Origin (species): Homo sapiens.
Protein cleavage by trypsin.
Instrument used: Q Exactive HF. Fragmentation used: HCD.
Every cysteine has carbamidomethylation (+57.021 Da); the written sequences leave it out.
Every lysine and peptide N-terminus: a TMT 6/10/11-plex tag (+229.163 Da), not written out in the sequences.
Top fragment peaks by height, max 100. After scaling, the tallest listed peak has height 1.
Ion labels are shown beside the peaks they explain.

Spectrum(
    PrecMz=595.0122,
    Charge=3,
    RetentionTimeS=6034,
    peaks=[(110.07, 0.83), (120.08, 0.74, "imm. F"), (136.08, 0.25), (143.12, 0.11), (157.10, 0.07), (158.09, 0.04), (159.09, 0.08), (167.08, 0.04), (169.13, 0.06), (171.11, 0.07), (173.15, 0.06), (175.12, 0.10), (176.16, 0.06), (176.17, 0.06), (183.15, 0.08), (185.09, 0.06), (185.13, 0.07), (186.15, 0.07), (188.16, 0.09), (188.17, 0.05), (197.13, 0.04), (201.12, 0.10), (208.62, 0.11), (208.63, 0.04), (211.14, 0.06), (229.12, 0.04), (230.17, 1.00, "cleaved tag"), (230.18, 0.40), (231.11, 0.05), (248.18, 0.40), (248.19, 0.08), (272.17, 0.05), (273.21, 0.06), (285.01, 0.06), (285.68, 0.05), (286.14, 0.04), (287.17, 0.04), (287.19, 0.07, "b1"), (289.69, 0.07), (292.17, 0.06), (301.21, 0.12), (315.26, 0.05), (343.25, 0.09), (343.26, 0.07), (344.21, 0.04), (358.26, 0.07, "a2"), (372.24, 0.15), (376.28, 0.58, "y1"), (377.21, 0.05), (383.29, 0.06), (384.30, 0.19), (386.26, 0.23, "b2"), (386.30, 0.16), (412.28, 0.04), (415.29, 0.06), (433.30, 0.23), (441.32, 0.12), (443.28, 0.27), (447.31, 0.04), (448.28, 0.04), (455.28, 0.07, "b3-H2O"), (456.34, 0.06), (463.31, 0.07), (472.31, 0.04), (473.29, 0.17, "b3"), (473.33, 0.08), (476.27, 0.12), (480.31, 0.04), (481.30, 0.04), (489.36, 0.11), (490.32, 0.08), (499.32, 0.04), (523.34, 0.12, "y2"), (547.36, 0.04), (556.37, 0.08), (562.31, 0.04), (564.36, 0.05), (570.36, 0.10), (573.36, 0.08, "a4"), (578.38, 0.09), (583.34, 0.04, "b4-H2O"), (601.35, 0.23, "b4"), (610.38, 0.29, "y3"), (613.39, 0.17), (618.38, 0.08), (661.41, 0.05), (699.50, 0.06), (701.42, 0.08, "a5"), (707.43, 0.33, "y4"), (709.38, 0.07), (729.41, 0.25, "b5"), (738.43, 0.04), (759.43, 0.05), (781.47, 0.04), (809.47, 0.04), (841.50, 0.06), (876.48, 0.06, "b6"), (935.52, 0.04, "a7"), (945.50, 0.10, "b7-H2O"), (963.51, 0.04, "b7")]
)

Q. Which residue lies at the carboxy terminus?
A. K = lysine.

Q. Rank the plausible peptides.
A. GVSQQFSLPSFK
Probability correct: 99%

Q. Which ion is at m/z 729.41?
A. The identity of the m/z 729.41 peak is b5: the first 5 residues (GVSQQ), charge 1+.

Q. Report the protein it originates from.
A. E3 ubiquitin-protein ligase MGRN1 (MGRN1, O60291), residues 166 to 177.

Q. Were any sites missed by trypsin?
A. Zero missed sites.

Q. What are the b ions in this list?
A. b1, b2, b3, b4, b5, b6 and b7.